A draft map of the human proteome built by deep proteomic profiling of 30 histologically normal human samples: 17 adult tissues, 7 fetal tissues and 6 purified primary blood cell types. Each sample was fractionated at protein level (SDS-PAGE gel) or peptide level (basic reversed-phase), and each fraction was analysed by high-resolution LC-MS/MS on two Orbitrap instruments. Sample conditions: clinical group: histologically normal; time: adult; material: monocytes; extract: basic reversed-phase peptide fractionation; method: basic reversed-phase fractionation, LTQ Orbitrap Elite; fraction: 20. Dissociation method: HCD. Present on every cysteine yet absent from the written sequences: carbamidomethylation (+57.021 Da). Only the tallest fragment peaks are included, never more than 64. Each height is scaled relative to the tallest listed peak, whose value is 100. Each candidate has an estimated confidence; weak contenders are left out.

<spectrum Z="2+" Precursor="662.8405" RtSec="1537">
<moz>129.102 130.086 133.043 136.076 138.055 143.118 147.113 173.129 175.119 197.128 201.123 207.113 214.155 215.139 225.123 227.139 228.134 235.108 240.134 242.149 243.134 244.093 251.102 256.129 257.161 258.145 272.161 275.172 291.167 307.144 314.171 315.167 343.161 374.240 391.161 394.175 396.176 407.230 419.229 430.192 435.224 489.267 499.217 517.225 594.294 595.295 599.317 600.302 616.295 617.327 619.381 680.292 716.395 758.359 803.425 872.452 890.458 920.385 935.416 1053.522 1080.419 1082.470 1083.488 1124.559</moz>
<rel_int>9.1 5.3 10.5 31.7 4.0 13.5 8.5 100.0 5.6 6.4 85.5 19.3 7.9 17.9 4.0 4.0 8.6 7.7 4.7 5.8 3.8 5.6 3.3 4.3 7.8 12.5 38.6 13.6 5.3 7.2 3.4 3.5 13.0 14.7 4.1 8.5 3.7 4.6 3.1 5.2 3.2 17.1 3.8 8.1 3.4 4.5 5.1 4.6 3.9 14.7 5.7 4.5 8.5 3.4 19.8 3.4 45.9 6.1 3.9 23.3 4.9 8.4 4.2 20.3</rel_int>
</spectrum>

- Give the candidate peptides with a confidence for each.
  SLAYSSVQDVQK
Certainty: very high

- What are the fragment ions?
  a2: 173.129
b2: 201.123
y8: 890.458
b3: 272.161
imm Y: 136.076
y9: 1053.522
y10: 1124.559
y7: 803.425
int AY-28: 207.113
y4: 489.267
y3: 374.240
y5: 617.327
y2: 275.172
int VQD: 343.161
y2-17: 258.145
y1-18: 129.102
int VQ: 228.134
y6: 716.395
y1: 147.113
y2-18: 257.161
int AY: 235.108
int QD: 244.093
y1-17: 130.086
int SVQD: 430.192
y5-18: 599.317
y5-17: 600.302
a4: 407.230
int SVQ: 315.167
y8-18: 872.452
int YS: 251.102
b4: 435.224

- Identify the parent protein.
  ADP-ribosylhydrolase ARH3 (ADPRS, Q9NX46), residues 161 to 172.

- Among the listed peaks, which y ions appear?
  y1, y2, y3, y4, y5, y6, y7, y8, y9 and y10.